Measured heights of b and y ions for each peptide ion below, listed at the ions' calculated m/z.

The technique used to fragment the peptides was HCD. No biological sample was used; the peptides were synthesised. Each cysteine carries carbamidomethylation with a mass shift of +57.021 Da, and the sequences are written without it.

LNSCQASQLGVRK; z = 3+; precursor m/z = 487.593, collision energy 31
  986.57 (11) [y9+]
  858.52 (15) [y8+]
  787.48 (16) [y7+]
  700.45 (12) [y6+]
  674.34 (71) [y12++]
  617.32 (100) [y11++]
  573.81 (24) [y10++]
  572.39 (26) [y5+]
  493.79 (16) [y9++]
  459.30 (37) [y4+]
  429.76 (11) [y8++]
  315.17 (7) [b3+]
  303.21 (9) [y2+]
  228.13 (28) [b2+]
  147.11 (37) [y1+]

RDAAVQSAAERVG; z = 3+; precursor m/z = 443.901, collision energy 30
  817.42 (7) [y8+]
  799.41 (5) [b8+]
  728.37 (5) [b7+]
  689.36 (71) [y7+]
  641.34 (18) [b6+]
  602.33 (49) [y6+]
  578.30 (2) [b11++]
  531.29 (77) [y5+]
  513.28 (83) [b5+]
  460.25 (26) [y4+]
  414.21 (100) [b4+]
  400.21 (11) [b8++]
  364.69 (3) [b7++]
  343.17 (8) [b3+]
  331.21 (12) [y3+]
  321.17 (5) [b6++]
  301.67 (2) [y6++]
  272.14 (2) [b2+]
  266.15 (2) [y5++]
  257.14 (3) [b5++]
  175.11 (2) [y2+]

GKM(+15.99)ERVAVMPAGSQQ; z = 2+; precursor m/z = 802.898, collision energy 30
  1243.63 (15) [b12+]
  1018.52 (100) [b9+]
  887.48 (35) [b8+]
  729.86 (15) [b14++]
  718.32 (29) [y7+]
  665.83 (14) [b13++]
  587.28 (96) [y6+]
  509.76 (14) [b9++]
  419.19 (10) [y4+]
  275.14 (14) [y2+]
  147.08 (31) [y1+]

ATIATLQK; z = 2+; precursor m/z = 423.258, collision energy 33
  673.42 (58) [y6+]
  560.34 (100) [y5+]
  489.30 (36) [y4+]
  388.26 (12) [y3+]
  286.18 (14) [b3+]
  275.17 (29) [y2+]
  173.09 (72) [b2+]
  147.11 (58) [y1+]

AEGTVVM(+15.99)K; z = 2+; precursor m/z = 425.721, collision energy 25
  779.40 (8) [y7+]
  650.35 (100) [y6+]
  492.29 (12) [y4+]
  393.22 (16) [y3+]
  294.15 (12) [y2+]
  201.09 (60) [b2+]
  147.11 (19) [y1+]

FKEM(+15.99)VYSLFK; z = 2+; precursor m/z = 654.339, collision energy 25
  1161.56 (16) [b9+]
  1160.60 (2) [y9+]
  1032.51 (100) [y8+]
  1014.50 (27) [b8+]
  903.46 (23) [y7+]
  901.41 (6) [b7+]
  814.38 (9) [b6+]
  756.43 (17) [y6+]
  657.36 (29) [y5+]
  651.32 (12) [b5+]
  580.80 (67) [y9++]
  552.25 (6) [b4+]
  516.76 (1) [y8++]
  507.75 (2) [b8++]
  494.30 (19) [y4+]
  451.21 (1) [b7++]
  407.27 (7) [y3+]
  405.21 (22) [b3+]
  294.18 (34) [y2+]
  276.17 (77) [b2+]
  147.11 (33) [y1+]

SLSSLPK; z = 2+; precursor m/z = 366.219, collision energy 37
  644.40 (1) [y6+]
  531.31 (11) [y5+]
  444.28 (2) [y4+]
  357.25 (4) [y3+]
  288.16 (1) [b3+]
  244.17 (100) [y2+]
  201.12 (9) [b2+]
  147.11 (32) [y1+]

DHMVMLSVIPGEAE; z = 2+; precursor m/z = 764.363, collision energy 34
  1026.51 (8) [b9+]
  913.43 (7) [b8+]
  814.36 (11) [b7+]
  727.33 (26) [b6+]
  614.24 (27) [b5+]
  502.21 (100) [y5+]
  483.20 (35) [b4+]
  405.16 (4) [y4+]
  384.13 (34) [b3+]
  348.14 (2) [y3+]
  253.09 (16) [b2+]
  219.10 (15) [y2+]
  148.06 (21) [y1+]